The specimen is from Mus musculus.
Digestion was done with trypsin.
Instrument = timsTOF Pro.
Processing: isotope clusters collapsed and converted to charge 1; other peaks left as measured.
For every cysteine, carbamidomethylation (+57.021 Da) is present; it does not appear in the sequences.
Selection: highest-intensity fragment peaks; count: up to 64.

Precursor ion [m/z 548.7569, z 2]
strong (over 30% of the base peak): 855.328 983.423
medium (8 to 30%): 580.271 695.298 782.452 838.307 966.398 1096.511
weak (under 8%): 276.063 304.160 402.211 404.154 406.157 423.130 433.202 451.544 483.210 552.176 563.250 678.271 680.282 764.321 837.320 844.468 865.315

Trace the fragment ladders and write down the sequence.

Neutral mass 1095.499 Da (precursor m/z 548.7569, 2+).

In the y series, reading runs from the C-terminus and begins at water plus a proton (19.018):
y2 304.160: +285.142 = maybe E + R, or V + W; order not shown
y3 433.202: +129.042 = E
y4 580.271: +147.069 = F
y5 695.298: +115.027 = D
y6 855.328: +160.030 = C(+57.02)
y7 983.423: +128.095 = K
From the last y ion up to MH+: 113.08 = L/I

Result: LKCDFE<285.142>, incomplete where a mass is shown. L stands for leucine or isoleucine, which have the same mass.

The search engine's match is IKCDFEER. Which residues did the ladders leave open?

ER weighs 285.144, for the gap of 285.142.
Peptide mass: 1095.502 Da (calculated).

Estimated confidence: firm
Identified fragments: {"276.063": "CD internal", "304.160": "y2", "406.157": "FEE internal", "423.130": "CDF internal", "433.202": "y3", "483.210": "y7-18(2+)", "552.176": "CDFE internal", "563.250": "y4-17", "580.271": "y4", "678.271": "y5-17", "695.298": "y5", "837.320": "y6-18", "838.307": "y6-17", "855.328": "y6", "966.398": "y7-17", "983.423": "y7", "1096.511": "parent"}